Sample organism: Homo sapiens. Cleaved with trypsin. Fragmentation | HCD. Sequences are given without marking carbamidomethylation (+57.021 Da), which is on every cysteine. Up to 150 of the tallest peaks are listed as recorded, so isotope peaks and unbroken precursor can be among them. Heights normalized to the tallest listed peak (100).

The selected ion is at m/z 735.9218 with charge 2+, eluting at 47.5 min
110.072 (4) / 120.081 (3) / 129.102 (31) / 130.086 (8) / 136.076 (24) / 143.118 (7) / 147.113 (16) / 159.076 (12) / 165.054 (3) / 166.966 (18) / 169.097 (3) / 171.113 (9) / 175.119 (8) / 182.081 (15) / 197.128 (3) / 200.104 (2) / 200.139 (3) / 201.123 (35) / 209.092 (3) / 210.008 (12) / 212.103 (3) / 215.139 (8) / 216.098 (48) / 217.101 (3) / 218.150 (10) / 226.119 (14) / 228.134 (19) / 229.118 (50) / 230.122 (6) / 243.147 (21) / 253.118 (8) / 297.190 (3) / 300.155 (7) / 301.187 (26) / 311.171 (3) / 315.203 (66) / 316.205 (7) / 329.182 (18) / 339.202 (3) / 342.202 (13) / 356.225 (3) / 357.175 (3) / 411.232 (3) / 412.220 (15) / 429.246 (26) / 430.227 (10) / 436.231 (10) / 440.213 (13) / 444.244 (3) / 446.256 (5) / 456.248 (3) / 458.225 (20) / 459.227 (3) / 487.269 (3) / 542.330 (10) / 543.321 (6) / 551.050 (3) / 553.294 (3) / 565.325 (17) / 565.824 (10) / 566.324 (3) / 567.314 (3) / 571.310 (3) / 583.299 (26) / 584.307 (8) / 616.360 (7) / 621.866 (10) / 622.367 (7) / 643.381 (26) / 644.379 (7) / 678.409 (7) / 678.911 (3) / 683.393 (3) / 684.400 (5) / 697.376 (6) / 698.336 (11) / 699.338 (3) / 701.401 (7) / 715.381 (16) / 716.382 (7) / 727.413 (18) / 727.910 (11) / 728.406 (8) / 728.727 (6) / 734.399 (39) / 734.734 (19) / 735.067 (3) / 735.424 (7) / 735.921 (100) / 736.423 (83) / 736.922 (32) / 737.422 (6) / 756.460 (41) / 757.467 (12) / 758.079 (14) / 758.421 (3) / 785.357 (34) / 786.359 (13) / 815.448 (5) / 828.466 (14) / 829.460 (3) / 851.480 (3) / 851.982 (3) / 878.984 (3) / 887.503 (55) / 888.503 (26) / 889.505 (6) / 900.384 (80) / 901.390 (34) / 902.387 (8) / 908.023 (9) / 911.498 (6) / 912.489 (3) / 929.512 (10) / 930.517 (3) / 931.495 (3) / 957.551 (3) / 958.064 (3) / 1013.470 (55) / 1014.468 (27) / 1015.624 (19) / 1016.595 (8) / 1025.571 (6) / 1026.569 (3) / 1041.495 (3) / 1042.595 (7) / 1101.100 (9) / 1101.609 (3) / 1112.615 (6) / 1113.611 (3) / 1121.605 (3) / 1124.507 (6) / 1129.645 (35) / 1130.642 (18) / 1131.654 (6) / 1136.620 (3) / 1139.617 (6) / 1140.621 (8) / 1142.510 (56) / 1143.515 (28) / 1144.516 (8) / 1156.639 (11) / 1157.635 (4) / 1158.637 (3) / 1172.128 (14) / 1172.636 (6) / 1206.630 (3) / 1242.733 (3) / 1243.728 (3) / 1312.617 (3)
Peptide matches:
#1 DLINKMLTINPAK [0.99]
Modifications: none | Formula: C65H115N17O19S | Monoisotopic mass: 1469.8276 Da | Bonds covered: 12 of 12
Identified fragments: y1-H2O 129.102; y1-NH3 130.086; y1 147.113; int. PA 169.097; int. LT-H2O 197.128; y2-H2O 200.139; a2 201.123; int. NP 212.103; int. LT 215.139; y2 218.150; int. IN 228.134; b2 229.118; b2 M+1 230.122; int. NK 243.147; y3-H2O 297.190; int. TIN-H2O 311.171; y3 315.203; y3 M+1 316.205; int. TIN 329.182; b3 342.202; y4-NH3 412.220; y4 429.246; b4 456.248; int. INKM 487.269; y5 542.330; y10++ 565.325; y10++ M+1 565.824; y10++ M+2 566.324; b5-NH3 567.314; y11++ 621.866; y11++ M+1 622.367; y6 643.381; y6 M+1 644.379; y12++ 678.409; y12++ M+1 678.911; b6-H2O 697.376; b6 715.381; b6 M+1 716.382; precursor-NH3++ 727.413; precursor-NH3++ M+1 727.910; precursor-NH3++ M+2 728.406; precursor++ 735.921; precursor++ M+1 736.423; precursor++ M+2 736.922; precursor++ M+3 737.422; y7 756.460; y7 M+1 757.467; b7 828.466; y8 887.503; y8 M+1 888.503; y8 M+2 889.505; b8-H2O 911.498; b8-NH3 912.489; b8 929.512; b8 M+1 930.517; b9-NH3 1025.571; b9-NH3 M+1 1026.569; b9 1042.595; y10-NH3 1112.615; y10-NH3 M+1 1113.611; y10 1129.645; y10 M+1 1130.642; y10 M+2 1131.654; b10-NH3 1139.617; b10-NH3 M+1 1140.621; b10 1156.639; b10 M+1 1157.635; b10 M+2 1158.637; y11 1242.733; y11 M+1 1243.728